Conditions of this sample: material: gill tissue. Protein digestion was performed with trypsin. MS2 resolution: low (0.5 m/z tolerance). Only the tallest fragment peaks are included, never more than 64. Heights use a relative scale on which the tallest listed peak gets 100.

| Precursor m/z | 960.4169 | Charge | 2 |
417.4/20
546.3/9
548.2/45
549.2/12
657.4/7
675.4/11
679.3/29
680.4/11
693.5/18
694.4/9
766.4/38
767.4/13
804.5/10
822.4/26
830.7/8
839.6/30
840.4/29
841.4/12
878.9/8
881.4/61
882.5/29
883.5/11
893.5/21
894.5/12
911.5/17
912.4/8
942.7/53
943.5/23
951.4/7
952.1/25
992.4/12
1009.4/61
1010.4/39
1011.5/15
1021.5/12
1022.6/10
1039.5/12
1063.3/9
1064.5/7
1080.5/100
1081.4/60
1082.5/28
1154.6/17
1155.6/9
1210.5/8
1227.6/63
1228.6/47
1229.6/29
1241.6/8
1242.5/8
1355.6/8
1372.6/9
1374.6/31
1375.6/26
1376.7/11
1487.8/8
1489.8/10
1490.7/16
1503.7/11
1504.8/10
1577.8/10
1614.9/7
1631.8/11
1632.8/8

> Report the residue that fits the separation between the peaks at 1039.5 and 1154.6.
Measured gap 115.1 versus residue mass 115.0: a match to aspartate (D).

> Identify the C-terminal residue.
R (arginine).

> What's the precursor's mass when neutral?
Applying (m/z − 1.00728) × 2 yields 1918.819 Da.

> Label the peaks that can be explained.
417.4: y3, 548.2: y4, 679.3: y5, 766.4: y6, 881.4: y7, 1009.4: y8, 1080.5: y9, 1227.6: y10, 1374.6: y11, 1489.8: y12, 839.6: y14^2, 546.3: b5, 693.5: b6, 840.4: b7, 911.5: b8, 1039.5: b9, 1154.6: b10, 1241.6: b11, 1372.6: b12, 1503.7: b13, 1631.8: b14, 992.4: y8-17, 1210.5: y10-17, 675.4: b6-18, 822.4: b7-18, 893.5: b8-18, 1021.5: b9-18, 1355.6: b12-17, 1614.9: b14-17, 951.4: prec-18^2, 549.2: y4 M+1, 680.4: y5 M+1, 694.4: b6 M+1, 767.4: y6 M+1, 841.4: b7 M+1, 882.5: y7 M+1, 894.5: b8-18 M+1, 912.4: b8 M+1, 1010.4: y8 M+1, 1022.6: b9-18 M+1, 1081.4: y9 M+1, 1155.6: b10 M+1, 1228.6: y10 M+1, 1242.5: b11 M+1, 1375.6: y11 M+1, 1504.8: b13 M+1, 1632.8: b14 M+1

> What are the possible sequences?
LETSDFFAQDSMMQNR
Probability correct: 99%

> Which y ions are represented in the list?
y3, y4, y5, y6, y7, y8, y9, y10, y11, y12 and y14.

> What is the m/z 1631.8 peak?
That peak, m/z 1631.8, is b14: the first 14 residues (LETSDFFAQDSMMQ), charge 1+.

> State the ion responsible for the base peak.
The signal at m/z 1080.5 is annotated y9: the last 9 residues (AQDSMMQNR), charge 1+.